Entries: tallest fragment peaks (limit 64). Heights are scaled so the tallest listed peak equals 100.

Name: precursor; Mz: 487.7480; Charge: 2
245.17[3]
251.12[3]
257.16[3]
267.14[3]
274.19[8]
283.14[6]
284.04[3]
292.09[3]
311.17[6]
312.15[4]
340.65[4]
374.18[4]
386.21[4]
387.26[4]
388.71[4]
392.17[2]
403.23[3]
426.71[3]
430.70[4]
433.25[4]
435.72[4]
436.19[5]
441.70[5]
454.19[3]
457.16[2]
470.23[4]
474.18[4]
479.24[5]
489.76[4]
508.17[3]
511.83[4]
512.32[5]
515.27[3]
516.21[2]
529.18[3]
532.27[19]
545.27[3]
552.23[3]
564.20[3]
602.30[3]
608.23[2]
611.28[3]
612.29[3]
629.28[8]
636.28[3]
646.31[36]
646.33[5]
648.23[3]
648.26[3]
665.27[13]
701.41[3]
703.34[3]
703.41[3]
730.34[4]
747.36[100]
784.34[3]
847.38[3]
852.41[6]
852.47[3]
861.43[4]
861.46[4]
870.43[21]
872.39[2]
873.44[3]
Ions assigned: 274.19 [y2 +VR], 403.23 [y3 +E], 532.27 [y4 +E], 646.31 [y5 +N], 747.36 [y6 +T], 374.18 [y6²⁺], 257.16 [y2-NH3], 629.28 [y5-NH3], 311.17 [b3-H2O], 479.24 [p-NH3²⁺], 474.18 [int. TNEE]
Proposed sequence: NLTNEEVR [99%]
Modified residues: none; Molecular formula: C39H67N13O16; Monoisotopic mass: 973.4829 Da; Explained intensity: 48%; Bond coverage: 5 of 7; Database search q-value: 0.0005; Protein: TonB-dependent receptor (CCNA_00214, A0A0H3C421); Residues: 649-656; Taxon: Caulobacter vibrioides; Measured neutral mass: 973.481 Da

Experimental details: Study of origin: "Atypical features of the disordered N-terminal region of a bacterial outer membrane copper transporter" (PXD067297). Sample: Caulobacter vibrioides NA1000. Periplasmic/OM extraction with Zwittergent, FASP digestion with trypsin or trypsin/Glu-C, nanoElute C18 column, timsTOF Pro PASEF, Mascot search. Conditions of this sample: strain: NA1000; medium: PYE. Enzyme used for proteolysis: trypsin. Run on timsTOF Pro.